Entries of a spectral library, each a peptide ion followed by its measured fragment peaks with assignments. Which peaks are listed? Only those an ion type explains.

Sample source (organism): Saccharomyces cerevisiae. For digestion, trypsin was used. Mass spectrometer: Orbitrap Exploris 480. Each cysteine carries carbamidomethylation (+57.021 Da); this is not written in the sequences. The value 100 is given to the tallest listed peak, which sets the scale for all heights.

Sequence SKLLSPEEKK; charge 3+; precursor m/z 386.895
102.055 6 imm. E
129.102 100 y1-H2O
130.086 9 y1-NH3
147.113 12 y1
199.107 7 b2-NH3
216.135 14 b2
275.209 10 y2
311.210 9 b3-H2O
315.677 19 y5++
329.216 7 b3
356.146 9 internal PEE
359.196 10 y6++
404.250 11 y3
442.305 10 b4
515.284 10 y4-H2O
529.333 6 b5
533.297 6 y4
630.343 21 y5
717.379 16 y6
Chance of being right: 99%